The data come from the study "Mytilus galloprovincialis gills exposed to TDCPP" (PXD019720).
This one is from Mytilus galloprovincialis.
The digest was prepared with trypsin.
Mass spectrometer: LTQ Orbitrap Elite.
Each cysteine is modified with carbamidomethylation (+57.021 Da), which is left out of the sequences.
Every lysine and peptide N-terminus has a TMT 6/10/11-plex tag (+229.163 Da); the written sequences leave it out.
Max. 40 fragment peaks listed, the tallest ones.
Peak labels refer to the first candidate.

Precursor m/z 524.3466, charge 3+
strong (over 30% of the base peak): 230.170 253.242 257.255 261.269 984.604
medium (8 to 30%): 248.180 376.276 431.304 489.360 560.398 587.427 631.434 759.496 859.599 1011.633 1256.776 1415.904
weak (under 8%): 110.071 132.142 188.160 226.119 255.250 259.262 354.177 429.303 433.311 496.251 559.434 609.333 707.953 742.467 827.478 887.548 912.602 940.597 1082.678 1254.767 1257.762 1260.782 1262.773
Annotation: {"y1": 376.28, "y2": 489.36, "y3": 560.40, "y4": 631.43, "y5": 759.50, "y7": 887.55, "y8": 984.60, "b1": 587.43, "b5": 940.60, "b6": 1011.63, "b7": 1082.68, "y5-NH3": 742.47, "a1": 559.43, "a5": 912.60, "int PGA": 226.12, "int PGAQ": 354.18, "int PGAQAA": 496.25, "whole tag": 230.17}
Candidates, best first:
1. KPGAQAALK | near certain, 99%
Chemical formula: C63[13C]12H130N15[15N]3O17; Error: +0.3 ppm; Backbone bonds with an ion: 7 of 8; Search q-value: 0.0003; Protein: Splicing factor, proline- and glutamine-rich (MGAL_10B093700, A0A8B6G424); Position in protein: 250-258; Organism: Mytilus galloprovincialis; Measured neutral mass: 1570.018 Da